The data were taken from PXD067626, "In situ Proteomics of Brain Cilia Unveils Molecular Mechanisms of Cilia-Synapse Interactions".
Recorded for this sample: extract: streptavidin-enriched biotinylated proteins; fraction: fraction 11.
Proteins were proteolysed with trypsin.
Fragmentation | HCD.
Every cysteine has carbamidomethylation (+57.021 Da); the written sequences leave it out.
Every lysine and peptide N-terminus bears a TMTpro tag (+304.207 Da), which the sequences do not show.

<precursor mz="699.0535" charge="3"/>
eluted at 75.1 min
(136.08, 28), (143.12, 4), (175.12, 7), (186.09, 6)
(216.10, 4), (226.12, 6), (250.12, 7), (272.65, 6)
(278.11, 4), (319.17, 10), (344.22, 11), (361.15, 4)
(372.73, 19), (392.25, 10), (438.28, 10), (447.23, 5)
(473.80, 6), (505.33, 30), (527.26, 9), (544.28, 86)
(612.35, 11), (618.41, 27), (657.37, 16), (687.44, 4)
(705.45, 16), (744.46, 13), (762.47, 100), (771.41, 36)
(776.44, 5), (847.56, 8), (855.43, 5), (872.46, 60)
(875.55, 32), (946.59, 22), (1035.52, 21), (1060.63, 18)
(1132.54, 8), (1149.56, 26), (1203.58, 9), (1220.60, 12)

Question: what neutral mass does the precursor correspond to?
(m/z − 1.00728) × 3 = 2094.139 Da.

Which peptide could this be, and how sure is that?
1. SLLSGLANYTNLPQGSR - confident, 99%

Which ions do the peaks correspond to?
[(136.08, "Imm-Y"), (175.12, "y1"), (186.09, "AN internal"), (216.10, "TN internal"), (226.12, "PQ internal"), (250.12, "NY-CO internal"), (272.65, "y5^2+"), (278.11, "NY internal"), (319.17, "y3"), (392.25, "b1"), (447.23, "y4"), (505.33, "b2"), (527.26, "y5-NH3"), (544.28, "y5"), (618.41, "b3"), (657.37, "y6"), (687.44, "b4-H2O"), (705.45, "b4"), (744.46, "b5-H2O"), (762.47, "b5"), (771.41, "y7"), (847.56, "a6"), (855.43, "y8-NH3"), (872.46, "y8"), (875.55, "b6"), (946.59, "b7"), (1035.52, "y9"), (1060.63, "b8"), (1132.54, "y10-NH3"), (1149.56, "y10"), (1203.58, "y11-NH3"), (1220.60, "y11")]

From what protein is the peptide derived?
Solute carrier family 12 member 5 (Slc12a5, Q91V14), residues 83 to 99.